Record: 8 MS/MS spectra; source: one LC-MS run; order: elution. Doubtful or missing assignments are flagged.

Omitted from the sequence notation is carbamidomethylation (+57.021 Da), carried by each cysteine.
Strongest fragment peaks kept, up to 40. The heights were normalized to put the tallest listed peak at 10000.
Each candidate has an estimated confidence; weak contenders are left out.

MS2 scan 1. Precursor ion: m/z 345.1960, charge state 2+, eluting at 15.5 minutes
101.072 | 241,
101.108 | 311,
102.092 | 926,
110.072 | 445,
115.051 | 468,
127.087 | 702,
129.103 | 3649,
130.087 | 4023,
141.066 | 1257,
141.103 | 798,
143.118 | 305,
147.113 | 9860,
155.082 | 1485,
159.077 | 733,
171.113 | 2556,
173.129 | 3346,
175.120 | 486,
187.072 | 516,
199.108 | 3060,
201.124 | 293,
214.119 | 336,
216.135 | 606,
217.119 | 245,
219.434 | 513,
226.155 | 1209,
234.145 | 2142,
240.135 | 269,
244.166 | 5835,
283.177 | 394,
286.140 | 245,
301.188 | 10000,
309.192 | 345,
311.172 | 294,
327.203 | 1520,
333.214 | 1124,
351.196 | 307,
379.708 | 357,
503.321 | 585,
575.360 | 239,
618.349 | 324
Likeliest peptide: ADGIVSK, probability 85%
Calculated monoisotopic mass: 688.3756 Da
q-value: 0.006
From protein: Small ribosomal subunit protein eS21 (RPS21, P63220)
Order not fixed by the main ion series: G3-I4
Matched peaks:
* 101.11 = imm K
* 129.10 = y1-H2O
* 130.09 = y1-NH3
* 147.11 = y1
* 159.08 = a2
* 187.07 = b2
* 216.14 = y2-H2O
* 217.12 = y2-NH3
* 234.15 = y2
* 286.14 = int. DGI
* 333.21 = y3
* 503.32 = y5
* 618.35 = y6

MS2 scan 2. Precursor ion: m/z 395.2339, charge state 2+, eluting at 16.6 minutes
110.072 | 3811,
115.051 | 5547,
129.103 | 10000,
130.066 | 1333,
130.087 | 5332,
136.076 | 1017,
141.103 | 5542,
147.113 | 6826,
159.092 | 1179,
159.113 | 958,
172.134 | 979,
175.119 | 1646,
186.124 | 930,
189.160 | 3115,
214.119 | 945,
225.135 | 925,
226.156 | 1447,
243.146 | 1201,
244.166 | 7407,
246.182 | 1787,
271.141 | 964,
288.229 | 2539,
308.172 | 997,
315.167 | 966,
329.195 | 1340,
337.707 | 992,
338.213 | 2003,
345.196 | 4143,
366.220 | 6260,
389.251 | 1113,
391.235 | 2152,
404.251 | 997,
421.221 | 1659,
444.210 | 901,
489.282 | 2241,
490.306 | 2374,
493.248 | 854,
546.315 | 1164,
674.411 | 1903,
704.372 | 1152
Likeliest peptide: none found

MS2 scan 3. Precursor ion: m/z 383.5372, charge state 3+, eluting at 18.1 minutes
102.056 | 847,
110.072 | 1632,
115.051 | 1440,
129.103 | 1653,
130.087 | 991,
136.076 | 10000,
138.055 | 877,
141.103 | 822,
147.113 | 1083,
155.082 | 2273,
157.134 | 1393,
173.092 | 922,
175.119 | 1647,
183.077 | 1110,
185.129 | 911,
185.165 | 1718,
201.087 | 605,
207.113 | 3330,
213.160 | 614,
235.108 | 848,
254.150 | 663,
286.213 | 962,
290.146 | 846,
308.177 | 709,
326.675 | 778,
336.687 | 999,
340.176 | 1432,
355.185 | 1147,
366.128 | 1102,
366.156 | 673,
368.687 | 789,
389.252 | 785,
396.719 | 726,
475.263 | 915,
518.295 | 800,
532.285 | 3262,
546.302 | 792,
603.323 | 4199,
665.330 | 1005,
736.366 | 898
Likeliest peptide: EAVLAM(ox)EK(gg)K, probability 90%
Calculated monoisotopic mass: 1147.5907 Da
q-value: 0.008
From protein: GTP-binding protein Rit1 (RIT1, Q92963)
Order not fixed by the main ion series: E1-A2, V3-L4
Matched peaks:
* 102.06 = a1
* 129.10 = y1-H2O
* 130.09 = y1-NH3
* 147.11 = y1
* 173.09 = a2
* 183.08 = b2-H2O
* 201.09 = b2
* 336.69 = y5-CH4SO^2
* 368.69 = y5^2
* 389.25 = y2
* 518.30 = y3
* 665.33 = y4
* 736.37 = y5

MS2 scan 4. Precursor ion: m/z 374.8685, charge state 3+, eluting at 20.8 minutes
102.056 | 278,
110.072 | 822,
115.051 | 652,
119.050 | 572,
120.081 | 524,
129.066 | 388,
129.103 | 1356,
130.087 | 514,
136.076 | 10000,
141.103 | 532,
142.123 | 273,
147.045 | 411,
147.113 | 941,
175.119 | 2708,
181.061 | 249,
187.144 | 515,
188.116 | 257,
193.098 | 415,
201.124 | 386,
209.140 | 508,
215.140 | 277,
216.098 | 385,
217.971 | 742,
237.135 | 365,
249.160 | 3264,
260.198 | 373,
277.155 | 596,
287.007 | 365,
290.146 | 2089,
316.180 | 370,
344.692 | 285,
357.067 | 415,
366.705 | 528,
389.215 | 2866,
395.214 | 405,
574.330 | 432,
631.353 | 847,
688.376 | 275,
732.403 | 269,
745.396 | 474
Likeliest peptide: YLTNK(gg)VDR, probability 95%
Calculated monoisotopic mass: 1121.5829 Da
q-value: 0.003
From protein: Phosphoribosylformylglycinamidine synthase (PFAS, O15067)
Order not fixed by the main ion series: Y1-L2
Matched peaks:
* 136.08 = imm Y
* 175.12 = y1
* 187.14 = int. LT-CO
* 215.14 = int. LT
* 216.10 = int. TN
* 249.16 = a2
* 277.16 = b2
* 290.15 = y2
* 316.18 = y4^2
* 389.22 = y3
* 631.35 = y4
* 745.40 = y5

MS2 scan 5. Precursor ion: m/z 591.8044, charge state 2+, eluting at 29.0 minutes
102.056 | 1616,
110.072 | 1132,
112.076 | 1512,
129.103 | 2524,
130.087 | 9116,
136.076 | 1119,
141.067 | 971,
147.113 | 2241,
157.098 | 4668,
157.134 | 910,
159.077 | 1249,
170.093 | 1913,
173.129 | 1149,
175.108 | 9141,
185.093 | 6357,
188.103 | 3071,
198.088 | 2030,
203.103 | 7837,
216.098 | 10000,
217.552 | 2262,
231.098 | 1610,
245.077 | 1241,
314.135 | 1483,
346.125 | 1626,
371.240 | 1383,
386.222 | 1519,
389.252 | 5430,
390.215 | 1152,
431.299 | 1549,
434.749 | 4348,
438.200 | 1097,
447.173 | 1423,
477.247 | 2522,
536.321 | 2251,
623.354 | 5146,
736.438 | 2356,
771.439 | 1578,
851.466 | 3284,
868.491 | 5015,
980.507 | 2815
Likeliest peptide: TTEDLSFK(gg)K, probability 99%
Calculated monoisotopic mass: 1181.5928 Da
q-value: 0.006
From protein: Tyrosine-protein kinase Yes (YES1, P07947)
Order not fixed by the main ion series: none
Matched peaks:
* 102.06 = imm E
* 129.10 = y1-H2O
* 130.09 = y1-NH3
* 147.11 = y1
* 175.11 = a2
* 185.09 = b2-H2O
* 203.10 = b2
* 231.10 = int. TE
* 245.08 = int. ED
* 314.14 = b3-H2O
* 346.13 = int. TED
* 371.24 = y2-H2O
* 389.25 = y2
* 390.22 = int. FK(gg)
* 447.17 = b4
* 477.25 = int. SFK(gg)
* 536.32 = y3
* 623.35 = y4
* 736.44 = y5
* 851.47 = y6
* 980.51 = y7

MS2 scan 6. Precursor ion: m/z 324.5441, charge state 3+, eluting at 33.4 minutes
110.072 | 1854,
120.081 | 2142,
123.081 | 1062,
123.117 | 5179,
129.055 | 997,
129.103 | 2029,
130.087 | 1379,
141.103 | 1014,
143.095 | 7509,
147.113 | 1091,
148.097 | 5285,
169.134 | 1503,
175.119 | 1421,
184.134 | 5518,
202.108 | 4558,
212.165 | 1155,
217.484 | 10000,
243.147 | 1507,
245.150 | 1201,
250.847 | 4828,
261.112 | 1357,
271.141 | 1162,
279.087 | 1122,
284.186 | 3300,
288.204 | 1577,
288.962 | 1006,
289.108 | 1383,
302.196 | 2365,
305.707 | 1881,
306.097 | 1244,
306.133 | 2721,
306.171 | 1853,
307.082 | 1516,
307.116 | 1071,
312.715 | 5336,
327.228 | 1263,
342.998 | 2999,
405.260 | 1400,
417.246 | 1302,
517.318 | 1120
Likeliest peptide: KKMPKALR, probability 30%
Matched peaks:
* 129.10 = b2^2
* 175.12 = y1
* 243.15 = b4^2
* 284.19 = y5-NH3^2
* 288.20 = y2

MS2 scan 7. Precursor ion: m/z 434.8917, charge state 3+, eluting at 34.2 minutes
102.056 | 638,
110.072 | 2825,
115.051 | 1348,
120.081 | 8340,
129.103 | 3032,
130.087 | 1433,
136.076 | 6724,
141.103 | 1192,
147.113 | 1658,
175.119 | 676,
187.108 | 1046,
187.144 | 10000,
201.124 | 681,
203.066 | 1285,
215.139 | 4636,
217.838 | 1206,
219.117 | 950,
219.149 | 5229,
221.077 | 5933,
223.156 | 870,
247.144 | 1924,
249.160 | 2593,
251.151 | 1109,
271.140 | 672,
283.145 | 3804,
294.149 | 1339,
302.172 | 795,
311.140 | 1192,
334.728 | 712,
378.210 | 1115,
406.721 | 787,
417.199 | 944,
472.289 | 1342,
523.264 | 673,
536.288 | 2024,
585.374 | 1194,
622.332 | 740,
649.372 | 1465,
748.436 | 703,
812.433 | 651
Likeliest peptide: none found

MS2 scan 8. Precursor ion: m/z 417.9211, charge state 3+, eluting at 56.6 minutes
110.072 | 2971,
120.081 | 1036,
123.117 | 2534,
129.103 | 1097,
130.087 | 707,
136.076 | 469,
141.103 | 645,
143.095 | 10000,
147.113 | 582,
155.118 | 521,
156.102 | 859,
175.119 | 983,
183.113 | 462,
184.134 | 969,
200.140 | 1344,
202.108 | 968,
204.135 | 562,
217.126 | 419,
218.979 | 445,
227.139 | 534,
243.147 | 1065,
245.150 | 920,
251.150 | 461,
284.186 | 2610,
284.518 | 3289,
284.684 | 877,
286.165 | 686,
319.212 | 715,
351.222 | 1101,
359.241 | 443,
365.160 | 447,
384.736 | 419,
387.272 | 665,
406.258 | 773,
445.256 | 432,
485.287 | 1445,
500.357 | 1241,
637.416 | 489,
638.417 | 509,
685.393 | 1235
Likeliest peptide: none found

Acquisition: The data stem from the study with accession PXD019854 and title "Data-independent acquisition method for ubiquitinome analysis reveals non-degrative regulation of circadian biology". Sampled organism(s): Homo sapiens. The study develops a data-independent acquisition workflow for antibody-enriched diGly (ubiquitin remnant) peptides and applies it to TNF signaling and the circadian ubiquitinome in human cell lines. Experimental condition: strain: U2OS; material: cells; treatment: MG132 (proteasome inhibitor); dose: 10 µM; time: 4 h; medium: DMEM with 10% fetal bovine serum; extract: diGly (K-ε-GG) antibody enrichment; fraction: pool P2. The peptides come from proteins digested with trypsin. The peptide ions were fragmented by HCD; the mass spectrometer was Q Exactive.